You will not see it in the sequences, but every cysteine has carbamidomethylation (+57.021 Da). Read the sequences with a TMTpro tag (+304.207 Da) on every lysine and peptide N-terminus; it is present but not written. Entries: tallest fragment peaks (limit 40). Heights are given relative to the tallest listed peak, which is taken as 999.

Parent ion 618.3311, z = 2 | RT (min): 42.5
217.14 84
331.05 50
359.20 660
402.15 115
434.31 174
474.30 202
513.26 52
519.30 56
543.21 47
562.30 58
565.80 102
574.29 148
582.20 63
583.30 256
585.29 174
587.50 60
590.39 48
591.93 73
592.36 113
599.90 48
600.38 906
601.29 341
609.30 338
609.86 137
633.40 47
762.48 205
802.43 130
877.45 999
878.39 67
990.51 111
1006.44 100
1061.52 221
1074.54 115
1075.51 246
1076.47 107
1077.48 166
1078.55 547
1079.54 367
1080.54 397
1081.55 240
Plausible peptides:
#1 EQAEDLAR [99%]
Calculated monoisotopic mass: 1234.6478 Da
Precursor mass error: -0.1 ppm
Backbone bonds with an ion: 7 of 7
From protein: Methionine ABC transporter ATP-binding protein (KY5_2879c, A0A291Q8T1)
Order not fixed by the main ion series: none
Peaks accounted for: 359.20 (y3), 434.31 (b1), 474.30 (y4), 562.30 (b2), 585.29 (y5-18), 609.30 (precursor-18^2), 633.40 (b3), 762.48 (b4), 802.43 (y7), 877.45 (b5), 878.39 (b5 isotope), 990.51 (b6), 1061.52 (b7)

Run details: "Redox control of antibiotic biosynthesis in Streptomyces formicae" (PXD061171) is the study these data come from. Species: Streptomyces formicae. Recorded for this sample: material: whole-cell biomass; medium: SFM agar; time: 5 days growth. The digest was prepared with trypsin. Which instrument and fragmentation? Orbitrap Eclipse and CID. Fragments were measured at unit resolution, so match them within 0.5 m/z.